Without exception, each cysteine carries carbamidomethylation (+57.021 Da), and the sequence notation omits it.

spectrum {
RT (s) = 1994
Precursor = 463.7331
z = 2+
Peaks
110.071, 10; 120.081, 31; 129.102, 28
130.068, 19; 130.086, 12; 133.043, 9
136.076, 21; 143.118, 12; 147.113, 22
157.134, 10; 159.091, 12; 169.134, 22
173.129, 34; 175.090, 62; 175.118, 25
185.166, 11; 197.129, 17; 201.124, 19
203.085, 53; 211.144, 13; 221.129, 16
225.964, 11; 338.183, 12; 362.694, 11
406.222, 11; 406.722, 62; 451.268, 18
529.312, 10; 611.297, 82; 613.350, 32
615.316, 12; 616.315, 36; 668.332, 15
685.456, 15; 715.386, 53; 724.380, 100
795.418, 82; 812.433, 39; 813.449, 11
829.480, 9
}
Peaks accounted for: {"y1": 175.12, "y2": 338.18, "y3": 451.27, "y4": 611.30, "y5": 724.38, "y5^2+": 362.69, "y6": 795.42, "b2": 203.09, "a2": 175.09, "Imm-C(cam)": 133.04, "Imm-Y": 136.08}
Matches: {"MALCLYR": "confident"}
PTMs: only the fixed ones; Calculated mass: 925.4514 Da; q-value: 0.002; Neutral mass: 925.452 Da

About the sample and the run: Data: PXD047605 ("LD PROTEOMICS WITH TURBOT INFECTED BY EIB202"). The biological material was derived from Scophthalmus maximus. Recorded for this sample: material: liver lipid droplets; time: 48 hours post-injection; treatment: PBS injection (control). Digestion protease: trypsin. Recorded with HCD fragmentation (instrument: Q Exactive HF).